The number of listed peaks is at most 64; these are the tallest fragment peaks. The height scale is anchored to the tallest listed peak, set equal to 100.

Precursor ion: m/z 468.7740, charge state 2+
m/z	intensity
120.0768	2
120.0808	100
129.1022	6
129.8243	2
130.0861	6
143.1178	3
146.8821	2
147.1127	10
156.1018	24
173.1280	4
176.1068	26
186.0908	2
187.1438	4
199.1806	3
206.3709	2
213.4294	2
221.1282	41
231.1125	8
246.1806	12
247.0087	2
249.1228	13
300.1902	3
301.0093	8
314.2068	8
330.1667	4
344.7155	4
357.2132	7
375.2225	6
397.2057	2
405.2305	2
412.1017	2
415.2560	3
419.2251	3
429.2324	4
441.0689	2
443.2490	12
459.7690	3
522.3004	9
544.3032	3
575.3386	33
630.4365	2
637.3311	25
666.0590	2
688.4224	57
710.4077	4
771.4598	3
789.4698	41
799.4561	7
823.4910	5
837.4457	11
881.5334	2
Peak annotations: imm F 120.0808, y1-H2O 129.1022, y1-NH3 130.0861, y1 147.1127, a2 221.1282, b2-H2O 231.1125, y2 246.1806, b2 249.1228, internal LK[Lactyl] 314.2068, internal K[Lactyl]E 330.1667, y5²⁺ 344.7155, y3-H2O 357.2132, y3 375.2225, internal TLK[Lactyl] 415.2560, internal K[Lactyl]EV 429.2324, internal LK[Lactyl]E 443.2490, p-H2O²⁺ 459.7690, y4 575.3386, y5 688.4224, y6-H2O 771.4598, y6 789.4698
Proposed sequence: FTLK[Lactyl]EVK
Reliability: 90%
Close rivals: none
Calculated monoisotopic mass: 935.5328 Da
Error: +0.7 ppm
Bond coverage: 6 of 6
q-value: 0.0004
Precursor neutral mass: 935.533 Da
Residues whose order the peaks leave open: none

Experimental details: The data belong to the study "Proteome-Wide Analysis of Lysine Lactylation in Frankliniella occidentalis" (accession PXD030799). The sample material stems from Frankliniella sp. BIOUG14947-G11. Whole thrips ground in liquid nitrogen, urea lysis, TCA precipitation, trypsin digestion, anti-L-lactyllysine antibody immunoaffinity enrichment; nanoLC reversed-phase C18, 60 min gradient, Orbitrap data-dependent MS/MS (HCD). The sample: material: whole insect; extract: anti-lactyllysine immunoaffinity enrichment. The proteins underwent trypsin digestion. Spectra from Q Exactive HF, fragmentation method HCD.